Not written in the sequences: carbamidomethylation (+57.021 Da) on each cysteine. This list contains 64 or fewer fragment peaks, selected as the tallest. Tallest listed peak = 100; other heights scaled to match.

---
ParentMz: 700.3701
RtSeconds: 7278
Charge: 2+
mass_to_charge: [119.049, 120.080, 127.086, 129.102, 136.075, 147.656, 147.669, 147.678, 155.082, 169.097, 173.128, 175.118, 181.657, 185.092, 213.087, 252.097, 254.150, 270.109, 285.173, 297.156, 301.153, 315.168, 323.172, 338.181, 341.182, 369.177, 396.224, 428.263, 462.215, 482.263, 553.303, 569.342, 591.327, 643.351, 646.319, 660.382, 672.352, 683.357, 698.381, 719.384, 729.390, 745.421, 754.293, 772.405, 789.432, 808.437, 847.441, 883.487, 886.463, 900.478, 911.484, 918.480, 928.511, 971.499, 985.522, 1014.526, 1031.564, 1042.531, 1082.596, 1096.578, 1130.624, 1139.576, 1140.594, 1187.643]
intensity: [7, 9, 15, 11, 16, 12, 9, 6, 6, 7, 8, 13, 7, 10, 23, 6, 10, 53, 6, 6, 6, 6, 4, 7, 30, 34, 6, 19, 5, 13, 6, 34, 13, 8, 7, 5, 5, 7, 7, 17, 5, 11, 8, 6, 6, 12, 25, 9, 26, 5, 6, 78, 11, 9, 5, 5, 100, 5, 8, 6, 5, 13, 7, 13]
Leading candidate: DPGVIAQQYPGVR [99%]
Modifications: none
Formula: C62H98N18O19
Bond coverage: 9 of 12
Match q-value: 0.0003
Precursor neutral mass: 1398.726 Da
Stretches of unproven order: D1-P2, P10-V12
Explained peaks:
y9: 1031.56
y8: 918.48
b3: 270.11
b4: 369.18
a4: 341.18
y7: 847.44
b2: 213.09
y4: 428.26
y6: 719.38
imm Y: 136.08
int. PG-CO: 127.09
y5: 591.33
b5: 482.26
y1: 175.12
y11: 1187.64
a2: 185.09
int. PGV: 254.15
b3-H2O: 252.10
int. PG: 155.08
b6: 553.30
y10: 1130.62
y9-NH3: 1014.53

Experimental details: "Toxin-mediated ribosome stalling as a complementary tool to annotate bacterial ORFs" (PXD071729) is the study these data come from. Organism of origin: Mycobacterium tuberculosis H37Rv. Digest: trypsin. Mass spectrometer used: Orbitrap Eclipse.